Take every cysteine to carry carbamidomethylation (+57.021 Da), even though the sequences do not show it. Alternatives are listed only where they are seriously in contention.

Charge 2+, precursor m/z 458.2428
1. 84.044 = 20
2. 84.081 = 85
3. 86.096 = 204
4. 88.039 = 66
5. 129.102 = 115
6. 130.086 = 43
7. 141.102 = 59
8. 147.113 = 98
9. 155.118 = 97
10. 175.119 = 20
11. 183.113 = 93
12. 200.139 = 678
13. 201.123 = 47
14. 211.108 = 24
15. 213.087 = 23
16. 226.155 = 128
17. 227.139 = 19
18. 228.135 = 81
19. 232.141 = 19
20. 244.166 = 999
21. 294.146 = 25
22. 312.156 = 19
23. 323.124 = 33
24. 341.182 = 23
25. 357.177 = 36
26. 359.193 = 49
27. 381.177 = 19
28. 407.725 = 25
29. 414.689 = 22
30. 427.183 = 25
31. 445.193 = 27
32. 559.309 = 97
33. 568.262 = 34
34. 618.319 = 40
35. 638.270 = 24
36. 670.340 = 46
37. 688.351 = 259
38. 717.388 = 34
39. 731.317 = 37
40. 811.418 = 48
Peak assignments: 147.113 (y1), 244.166 (y2), 359.193 (y3), 559.309 (y5), 688.351 (y6), 228.135 (b2), 357.177 (b3), 129.102 (y1-18), 130.086 (y1-17), 226.155 (y2-18), 227.139 (y2-17), 341.182 (y3-18), 670.340 (y6-18), 211.108 (b2-17), 200.139 (a2), 183.113 (TV-18 internal), 201.123 (TV internal), 213.087 (DP internal), 312.156 (VDP internal), 445.193 (ETVD internal), 84.044 (E-18 immonium), 84.081 (K-17 immonium), 86.096 (L/I immonium), 88.039 (D immonium)
ID: NIETVDPK
Confidence in the match: near certain
Modified residues: none; Precursor mass error: +0.1 ppm; Intensity explained: 85%; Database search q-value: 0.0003; Protein match: Cytochrome P450 monooxygenase 28 (KIW84_010534, A0A9D4YPN0); Location: 165-172; Species: Pisum sativum; Neutral mass: 914.471 Da; Stretches of unproven order: N1-I2, T4-V5

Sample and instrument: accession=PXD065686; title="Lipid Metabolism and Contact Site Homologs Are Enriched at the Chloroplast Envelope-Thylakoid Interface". Biological source: Lathyrus oleraceus. Sample details: material: chloroplast membrane fraction; extract: sucrose gradient membrane fraction, in-gel tryptic digest. The protein sample was treated with trypsin for digestion. MS used: Orbitrap Eclipse.